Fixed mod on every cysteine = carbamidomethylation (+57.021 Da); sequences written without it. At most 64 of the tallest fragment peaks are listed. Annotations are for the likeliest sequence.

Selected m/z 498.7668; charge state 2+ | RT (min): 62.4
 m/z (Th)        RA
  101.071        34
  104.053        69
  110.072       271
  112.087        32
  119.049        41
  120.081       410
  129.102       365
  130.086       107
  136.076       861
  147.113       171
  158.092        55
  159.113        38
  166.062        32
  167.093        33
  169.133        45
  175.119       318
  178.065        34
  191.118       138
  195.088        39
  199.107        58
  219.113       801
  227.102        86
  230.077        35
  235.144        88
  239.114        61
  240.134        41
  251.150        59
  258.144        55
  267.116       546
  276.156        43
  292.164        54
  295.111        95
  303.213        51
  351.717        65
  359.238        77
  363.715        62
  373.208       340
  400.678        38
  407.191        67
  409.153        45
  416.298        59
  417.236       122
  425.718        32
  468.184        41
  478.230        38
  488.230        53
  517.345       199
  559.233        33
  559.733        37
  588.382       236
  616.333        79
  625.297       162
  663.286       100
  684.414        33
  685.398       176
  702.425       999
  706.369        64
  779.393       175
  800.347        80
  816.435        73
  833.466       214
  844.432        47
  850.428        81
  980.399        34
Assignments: y1 at 175.119, y2 at 303.213, y3 at 416.298, y4 at 517.345, y5 at 588.382, y6 at 702.425, y6^2 at 351.717, y7 at 833.466, y7^2 at 417.236, b2 at 295.111, b3 at 409.153, y1-NH3 at 158.092, y6-H2O at 684.414, y6-NH3 at 685.398, y7-NH3 at 816.435, a2 at 267.116, imm. M at 104.053, imm. R-NH3 at 112.087, imm. Y at 136.076
Putative IDs:
#1 YMNATLKR: confident
Mods: none | Elemental formula: C43H73N13O12S | Monoisotopic mass: 995.5222 Da | Error: -3.2 ppm | Explained intensity: 47% | Bond coverage: 7 of 7 | From protein: BAR/IMD domain-containing adapter protein 2-like 1 (BAIAP2L1, Q9UHR4) | Location: 114-121 | Organism: Homo sapiens | Measured neutral mass: 995.519 Da | Stretches of unproven order: none

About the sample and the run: The sample analysed here came from Homo sapiens. Experimental condition: material: cell line; strain: PEO4. The protease here was trypsin. Precursors were fragmented using HCD.